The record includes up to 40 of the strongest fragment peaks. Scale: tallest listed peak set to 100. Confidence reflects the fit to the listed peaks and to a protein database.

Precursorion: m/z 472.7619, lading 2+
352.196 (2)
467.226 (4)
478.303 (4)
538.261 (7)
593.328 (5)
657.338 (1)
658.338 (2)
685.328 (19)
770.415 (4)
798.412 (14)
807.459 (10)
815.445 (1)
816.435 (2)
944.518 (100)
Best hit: HK[hydroxyisobutyryl]DAFLK, 90%
Mods: hydroxyisobutyrylation on K2
Formula: C44H69N11O12
Calculated mass: 943.5127 Da
Share of listed intensity explained: 97%
Taxon: Mus musculus
Stretches of unproven order: none
Peak annotations: 352.196 b(2), 467.226 b(3), 478.303 y(4), 538.261 b(4), 593.328 y(5), 657.338 a(5), 685.328 b(5), 770.415 a(6), 798.412 b(6), 807.459 y(6), 944.518 precursor

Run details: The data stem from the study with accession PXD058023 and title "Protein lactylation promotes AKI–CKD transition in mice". Organism of origin: Mus musculus. Conditions of this sample: material: kidney. Digested with trypsin. Measured on timsTOF Pro. Note that fragments of known charge are reported as if singly charged.